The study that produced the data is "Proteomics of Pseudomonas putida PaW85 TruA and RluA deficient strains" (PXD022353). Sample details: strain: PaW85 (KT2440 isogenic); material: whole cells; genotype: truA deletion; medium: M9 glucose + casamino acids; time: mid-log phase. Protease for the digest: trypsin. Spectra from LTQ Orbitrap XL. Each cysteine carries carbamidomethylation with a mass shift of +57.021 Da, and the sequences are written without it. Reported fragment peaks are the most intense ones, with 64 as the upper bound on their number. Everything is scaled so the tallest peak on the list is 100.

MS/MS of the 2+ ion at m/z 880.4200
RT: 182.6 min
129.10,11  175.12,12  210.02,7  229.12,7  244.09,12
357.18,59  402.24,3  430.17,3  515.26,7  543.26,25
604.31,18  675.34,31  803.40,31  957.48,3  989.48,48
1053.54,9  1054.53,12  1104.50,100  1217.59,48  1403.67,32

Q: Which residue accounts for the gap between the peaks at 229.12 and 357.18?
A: The distance between the peaks is 128.06, which fits the residue mass of glutamine (Q), 128.06.

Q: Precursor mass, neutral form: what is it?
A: Take the m/z, subtract 1.00728, multiply what remains by 2, and you get 1758.825 Da.

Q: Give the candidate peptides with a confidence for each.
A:
* IDQWIDWQASDLNR [0.99]

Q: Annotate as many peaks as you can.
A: y(9) = 1104.50; b(3) = 357.18; y(8) = 989.48; y(10) = 1217.59; y(11) = 1403.67; y(7) = 803.40; y(6) = 675.34; b(4) = 543.26; y(5) = 604.31; internal-DQ = 244.09; y(1) = 175.12; a(4) = 515.26; b(2) = 229.12; y(3) = 402.24; internal-DQW = 430.17